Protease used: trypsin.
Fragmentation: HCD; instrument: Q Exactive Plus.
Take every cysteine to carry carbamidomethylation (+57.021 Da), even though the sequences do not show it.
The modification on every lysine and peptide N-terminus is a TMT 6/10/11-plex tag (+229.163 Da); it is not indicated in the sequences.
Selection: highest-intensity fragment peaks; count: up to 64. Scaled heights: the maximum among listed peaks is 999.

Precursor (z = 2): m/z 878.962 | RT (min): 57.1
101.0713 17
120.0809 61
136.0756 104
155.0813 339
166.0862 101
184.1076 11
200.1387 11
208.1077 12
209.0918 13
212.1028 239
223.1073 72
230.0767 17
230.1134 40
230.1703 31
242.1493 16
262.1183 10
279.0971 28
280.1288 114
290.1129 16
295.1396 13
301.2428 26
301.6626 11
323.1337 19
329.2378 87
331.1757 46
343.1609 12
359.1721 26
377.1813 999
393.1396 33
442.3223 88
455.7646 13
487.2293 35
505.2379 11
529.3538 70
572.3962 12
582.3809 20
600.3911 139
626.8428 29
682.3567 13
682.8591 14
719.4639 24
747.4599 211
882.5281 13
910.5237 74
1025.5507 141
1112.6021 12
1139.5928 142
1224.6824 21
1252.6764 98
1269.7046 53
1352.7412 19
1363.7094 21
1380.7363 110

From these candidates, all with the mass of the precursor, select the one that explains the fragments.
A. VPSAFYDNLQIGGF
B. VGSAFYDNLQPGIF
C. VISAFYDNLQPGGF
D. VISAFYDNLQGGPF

VISAFYDNLQPGGF, option C. The b and y ions that match come to 4 for A, 2 for B, 15 for C and 13 for D.

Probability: 99%
Fragment annotation:
ion	m/z
y4	377.1813
int. PG	155.0813
int. PGG	212.1028
b5	747.4599
b8	1139.5928
b7	1025.5507
b4	600.3911
y3	280.1288
b10	1380.7363
immonium Y	136.0756
y1	166.0862
b9	1252.6764
b2	442.3223
b1	329.2378
b6	910.5237
y2	223.1073
b3	529.3538
immonium F	120.0809
int. YDN	393.1396
cleaved tag	230.1703
int. YD	279.0971
y4-H2O	359.1721
a1	301.2428
a5	719.4639
a9	1224.6824
b10-NH3	1363.7094
b4-H2O	582.3809
a10	1352.7412
int. DN	230.0767
immonium Q	101.0713
int. LQ	242.1493
a6	882.5281
a4	572.3962
int. DNL	343.1609
y5	505.2379
y3-H2O	262.1183